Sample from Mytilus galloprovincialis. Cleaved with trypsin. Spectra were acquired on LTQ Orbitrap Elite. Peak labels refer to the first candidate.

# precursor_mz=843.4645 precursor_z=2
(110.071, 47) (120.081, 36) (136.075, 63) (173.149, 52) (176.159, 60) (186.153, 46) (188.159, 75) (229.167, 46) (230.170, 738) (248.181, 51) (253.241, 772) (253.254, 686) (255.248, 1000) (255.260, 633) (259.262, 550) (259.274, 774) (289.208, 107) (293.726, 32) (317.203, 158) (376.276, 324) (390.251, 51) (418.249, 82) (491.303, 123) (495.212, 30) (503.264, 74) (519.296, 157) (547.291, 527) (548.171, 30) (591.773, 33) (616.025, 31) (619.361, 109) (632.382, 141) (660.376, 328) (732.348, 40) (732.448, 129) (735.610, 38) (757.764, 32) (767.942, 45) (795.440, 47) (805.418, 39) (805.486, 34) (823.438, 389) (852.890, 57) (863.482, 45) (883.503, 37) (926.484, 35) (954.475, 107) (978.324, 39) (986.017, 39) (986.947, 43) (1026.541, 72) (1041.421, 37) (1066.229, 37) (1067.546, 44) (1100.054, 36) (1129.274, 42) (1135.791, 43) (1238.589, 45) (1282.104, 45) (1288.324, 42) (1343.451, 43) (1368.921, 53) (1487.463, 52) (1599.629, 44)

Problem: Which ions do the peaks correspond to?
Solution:
mz,ion
376.276,y1 +K(+229.16)
491.303,y2 +D
619.361,y3 +Q
732.448,y4 +L
863.482,y5 +M
1026.541,y6 +Y
317.203,b1 +(+229.16)-S
418.249,b2 +T
547.291,b3 +E
660.376,b4 +I
823.438,b5 +Y
954.475,b6 +M
805.418,b5-18
289.208,a1
390.251,a2
519.296,a3
632.382,a4
795.440,a5
926.484,a6
136.075,Y immonium
230.170,whole tag

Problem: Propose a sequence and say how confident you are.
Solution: (+229.16)-STEIYMLQDK(+229.16) [99%]

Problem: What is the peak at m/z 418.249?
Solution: That's b2 at m/z 418.249, in other words the first 2 residues (ST), charge 1+.

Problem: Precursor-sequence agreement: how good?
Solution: The theoretical value, m/z 843.4629, yields a relative error of +2.0 ppm.

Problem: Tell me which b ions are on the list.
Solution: b1, b2, b3, b4, b5 and b6.